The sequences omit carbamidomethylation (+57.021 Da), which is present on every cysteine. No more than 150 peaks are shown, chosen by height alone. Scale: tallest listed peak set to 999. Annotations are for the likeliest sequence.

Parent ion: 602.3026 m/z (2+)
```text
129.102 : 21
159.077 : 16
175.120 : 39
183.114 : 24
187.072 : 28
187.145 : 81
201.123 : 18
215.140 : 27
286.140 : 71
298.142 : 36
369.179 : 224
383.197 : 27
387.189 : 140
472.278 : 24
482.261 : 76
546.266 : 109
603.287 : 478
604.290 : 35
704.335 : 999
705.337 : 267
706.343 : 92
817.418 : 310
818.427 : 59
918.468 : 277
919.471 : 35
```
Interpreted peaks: 175.120 y1 +R; 546.266 y6; 704.335 y8 +TG; 817.418 y9 +I; 918.468 y10 +T; 187.072 b2 +AD; 286.140 b3 +V; 387.189 b4 +T; 369.179 b4-H2O; 482.261 b5-H2O; 159.077 a2; 183.114 internal VT-H2O; 187.145 internal TI-CO; 201.123 internal VT; 215.140 internal TI; 705.337 y8+i; 706.343 y8+2i; 818.427 y9+i; 919.471 y10+i
Best hit: ADVTITGGGAGER, probability 99%
Formula: C48H82N16O20; Matched intensity: 82%; Bonds covered: 6 of 12; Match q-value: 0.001

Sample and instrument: The proteins were cleaved with trypsin. Spectra were recorded on Q Exactive using HCD fragmentation.